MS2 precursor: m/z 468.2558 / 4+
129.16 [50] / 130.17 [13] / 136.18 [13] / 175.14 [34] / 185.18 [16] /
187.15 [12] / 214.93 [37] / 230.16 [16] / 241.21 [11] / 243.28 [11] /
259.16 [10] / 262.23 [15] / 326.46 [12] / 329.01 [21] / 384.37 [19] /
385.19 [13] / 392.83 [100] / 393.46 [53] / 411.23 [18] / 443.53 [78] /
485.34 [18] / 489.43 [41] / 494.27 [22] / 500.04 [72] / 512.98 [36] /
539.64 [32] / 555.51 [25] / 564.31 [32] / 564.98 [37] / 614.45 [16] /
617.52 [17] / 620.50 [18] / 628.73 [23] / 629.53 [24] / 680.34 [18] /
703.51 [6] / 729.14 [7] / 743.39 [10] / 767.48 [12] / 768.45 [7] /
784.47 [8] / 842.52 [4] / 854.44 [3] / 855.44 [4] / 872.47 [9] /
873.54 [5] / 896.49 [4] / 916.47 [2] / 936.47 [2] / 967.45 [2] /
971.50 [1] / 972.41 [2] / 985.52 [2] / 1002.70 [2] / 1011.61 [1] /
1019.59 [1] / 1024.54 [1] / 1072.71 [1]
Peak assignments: 175.14 -> y1 | 784.47 -> y7 | 392.83 -> y7^2+ | 443.53 -> y8^2+ | 500.04 -> y9^2+ | 564.31 -> y10^2+ | 628.73 -> y11^2+ | 729.14 -> y13^2+ | 230.16 -> b2 | 485.34 -> b5 | 243.28 -> b5^2+ | 614.45 -> b6 | 743.39 -> b7 | 872.47 -> b8 | 985.52 -> b9 | 767.48 -> y7-NH3 | 555.51 -> y10-H2O^2+ | 854.44 -> b8-H2O | 855.44 -> b8-NH3 | 768.45 -> y7-NH3 isotope | 873.54 -> b8 isotope
Putative peptide: TKSPAEEELTPSAVVRR, 99%
PTMs: none; Elemental formula: C79H136N24O28; Share of listed intensity explained: 46%; Backbone bonds with an ion: 9 of 16; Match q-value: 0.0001; Species: Mus musculus; Measured neutral mass: 1868.994 Da; Order not fixed by the main ion series: T1-K2, S3-P4, P11-R16

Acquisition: Derived from Mus musculus. Sample conditions: strain: TX1072 female embryonic stem cell line or derived clone; material: embryonic stem cell nuclear extract; extract: anti-FLAG immunoprecipitation, on-bead digest. Protease for the digest: trypsin. Acquisition details: instrument Orbitrap Fusion, fragmentation HCD. Fragment tolerance: 0.5 m/z.